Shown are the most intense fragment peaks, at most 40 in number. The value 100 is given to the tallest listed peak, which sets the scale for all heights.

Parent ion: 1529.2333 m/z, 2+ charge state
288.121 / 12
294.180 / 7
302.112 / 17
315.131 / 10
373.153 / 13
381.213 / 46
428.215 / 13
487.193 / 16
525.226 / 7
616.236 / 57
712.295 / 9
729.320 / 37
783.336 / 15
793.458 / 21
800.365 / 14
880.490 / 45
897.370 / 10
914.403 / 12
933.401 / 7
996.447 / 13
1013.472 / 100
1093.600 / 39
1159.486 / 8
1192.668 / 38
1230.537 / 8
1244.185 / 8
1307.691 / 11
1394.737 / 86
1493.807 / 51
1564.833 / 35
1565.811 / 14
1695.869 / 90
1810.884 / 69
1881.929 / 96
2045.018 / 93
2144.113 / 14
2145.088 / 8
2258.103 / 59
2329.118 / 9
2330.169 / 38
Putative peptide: DWANELANVYADMAVSDVNVSGNKISFK, almost certain
Modified residues: none
Elemental formula: C134H205N35O45S
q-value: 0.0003
From protein: Uncharacterized protein (NVIE_027300, A0A060HVE3)
Organism: Nitrososphaera viennensis
Identified fragments: y2 (294.18), y3 (381.21), y7 (793.46), y8 (880.49), y10 (1093.60), y11 (1192.67), y12 (1307.69), y13 (1394.74), y14 (1493.81), y15 (1564.83), y16 (1695.87), y17 (1810.88), y18 (1881.93), y19 (2045.02), y21 (2258.10), y22 (2329.12), b2 (302.11), b3 (373.15), b4 (487.19), b5 (616.24), b6 (729.32), b7 (800.37), b8 (914.40), b9 (1013.47), b6-NH3 (712.30), b7-NH3 (783.34), b8-NH3 (897.37), b9-NH3 (996.45), b10-NH3 (1159.49), b11-NH3 (1230.54), internal ANE (315.13), internal ANEL (428.22)

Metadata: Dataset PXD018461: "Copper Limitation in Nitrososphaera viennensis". The sample material stems from Nitrososphaera viennensis EN76. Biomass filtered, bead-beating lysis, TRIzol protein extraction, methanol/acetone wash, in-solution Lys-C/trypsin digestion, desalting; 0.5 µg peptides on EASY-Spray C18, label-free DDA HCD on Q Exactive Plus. Conditions of this sample: strain: EN76; material: cells; treatment: copper limitation (TETA chelator); time: 13 days; extract: TRIzol protein extract. Enzyme used for proteolysis: trypsin. Measurements were performed with Q Exactive Plus as the instrument. Peaks come from MaxQuant's processed lists, in which most multiply charged fragments are given as 1+.